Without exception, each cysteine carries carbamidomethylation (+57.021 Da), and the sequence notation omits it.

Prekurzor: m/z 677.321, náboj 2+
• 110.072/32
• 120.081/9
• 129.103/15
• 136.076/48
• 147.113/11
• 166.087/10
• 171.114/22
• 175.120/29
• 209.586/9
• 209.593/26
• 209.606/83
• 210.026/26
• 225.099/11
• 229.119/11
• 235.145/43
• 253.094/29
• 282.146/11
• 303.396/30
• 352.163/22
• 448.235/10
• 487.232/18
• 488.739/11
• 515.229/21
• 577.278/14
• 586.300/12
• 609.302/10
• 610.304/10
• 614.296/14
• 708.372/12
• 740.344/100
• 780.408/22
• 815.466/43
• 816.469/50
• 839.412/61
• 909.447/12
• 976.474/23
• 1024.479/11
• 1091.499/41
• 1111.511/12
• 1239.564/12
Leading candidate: YVDHVYECLR (99%)
Modifications: only the fixed ones
Share of listed intensity explained: 54%
Cleavages seen: 7 of 9
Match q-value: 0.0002
Source protein: Sulfide:quinone oxidoreductase, mitochondrial (Sqor, Q9VZF6)
Taxon: Drosophila melanogaster
Neutral mass: 1352.627 Da
Order not fixed by the main ion series: Y1-V2, C8-L9
Labelled peaks:
* 740.344 = y5
* 839.412 = y6
* 136.076 = Imm-Y
* 235.145 = a2
* 1091.499 = y8
* 110.072 = Imm-H
* 175.120 = y1
* 253.094 = int(DH)
* 976.474 = y7
* 352.163 = int(VDH)
* 515.229 = b4
* 487.232 = a4
* 577.278 = y4
* 614.296 = b5
* 586.300 = a5
* 225.099 = int(DH-CO)
* 488.739 = y7(2+)
* 448.235 = y3

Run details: The sample is from Drosophila melanogaster. Enzyme: trypsin. MS2 fragmentation method: HCD.